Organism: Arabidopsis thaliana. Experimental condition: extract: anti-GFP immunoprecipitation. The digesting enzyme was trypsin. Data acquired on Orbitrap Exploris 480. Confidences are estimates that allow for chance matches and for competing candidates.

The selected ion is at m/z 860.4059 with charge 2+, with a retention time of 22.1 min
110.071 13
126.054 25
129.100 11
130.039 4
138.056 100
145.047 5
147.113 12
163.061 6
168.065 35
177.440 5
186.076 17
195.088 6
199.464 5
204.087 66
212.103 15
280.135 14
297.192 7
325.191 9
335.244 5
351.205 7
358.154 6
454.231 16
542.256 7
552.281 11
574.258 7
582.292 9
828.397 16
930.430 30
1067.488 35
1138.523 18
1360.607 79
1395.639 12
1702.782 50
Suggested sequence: [+26.0157]-QGIEQAHGTGYGGSGFK
Confidence: strong, 90%
Other candidates: none close
PTMs: an acetaldehyde adduct on the N-terminus
Calculated mass: 1718.8012 Da
Bond coverage: 9 of 16
Precursor neutral mass: 1718.797 Da
Labelled peaks: 110.071 imm H, 147.113 y1+, 212.103 b2+, 297.192 a3+, 325.191 b3+, 351.205 y3+, 454.231 b4+, 552.281 y6+, 582.292 b5+, 930.430 y10+, 1067.488 y11+, 1138.523 y12+, 1395.639 y14+